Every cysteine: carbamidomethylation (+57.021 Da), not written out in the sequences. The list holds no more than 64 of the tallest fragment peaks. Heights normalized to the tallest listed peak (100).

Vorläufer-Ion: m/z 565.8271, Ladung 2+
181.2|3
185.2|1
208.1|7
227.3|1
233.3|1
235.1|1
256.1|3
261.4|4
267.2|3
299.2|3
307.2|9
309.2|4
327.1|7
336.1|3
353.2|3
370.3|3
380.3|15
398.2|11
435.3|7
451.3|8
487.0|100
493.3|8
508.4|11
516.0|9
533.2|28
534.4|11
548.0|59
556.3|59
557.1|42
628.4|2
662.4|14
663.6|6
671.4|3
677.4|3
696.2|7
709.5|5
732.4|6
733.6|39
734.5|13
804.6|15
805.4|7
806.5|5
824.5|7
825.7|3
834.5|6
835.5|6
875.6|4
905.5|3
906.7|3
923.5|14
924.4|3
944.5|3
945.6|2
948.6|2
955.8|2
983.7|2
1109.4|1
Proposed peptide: TGPAAAQVQVGK(+4.03) (prob. 99%)
Chemical formula: C48H79[2H]4N15O16 | Monoisotopic mass: 1129.6393 Da | Share of listed intensity explained: 50% | From protein: Treacle protein (TCOF1, Q13428) | Taxon: Homo sapiens
Annotated peaks:
181.2|3 [?]
185.2|1 [?]
208.1|7 [y2]
227.3|1 [?]
233.3|1 [?]
235.1|1 [?]
256.1|3 [b3]
261.4|4 [?]
267.2|3 [?]
299.2|3 [a4]
307.2|9 [y3]
309.2|4 [b4-H2O]
327.1|7 [b4]
336.1|3 [?]
353.2|3 [?]
370.3|3 [a5]
380.3|15 [b5-H2O]
398.2|11 [b5]
435.3|7 [y4]
451.3|8 [b6-H2O]
487.0|100 [y10²⁺]
493.3|8 [?]
508.4|11 [?]
516.0|9 [?]
533.2|28 [?]
534.4|11 [?]
548.0|59 [?]
556.3|59 [?]
557.1|42 [?]
628.4|2 [?]
662.4|14 [y6]
663.6|6 [y6 isotope]
671.4|3 [?]
677.4|3 [?]
696.2|7 [b8]
709.5|5 [?]
732.4|6 [?]
733.6|39 [y7]
734.5|13 [y7 isotope]
804.6|15 [y8]
805.4|7 [y8 isotope]
806.5|5 [?]
824.5|7 [b9]
825.7|3 [?]
834.5|6 [?]
835.5|6 [?]
875.6|4 [y9]
905.5|3 [b10-H2O]
906.7|3 [?]
923.5|14 [b10]
924.4|3 [b10 isotope]
944.5|3 [?]
945.6|2 [?]
948.6|2 [?]
955.8|2 [?]
983.7|2 [?]
1109.4|1 [?]

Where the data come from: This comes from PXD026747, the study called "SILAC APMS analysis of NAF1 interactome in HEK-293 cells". Organism of origin: Homo sapiens. Experimental condition: strain: Flp-In T-REx 293; material: cells; time: 3 h induction. Proteins were subjected to digestion with trypsin. The mass spectrometer used for acquisition was LTQ Orbitrap Elite. Fragment tolerance: 0.5 m/z.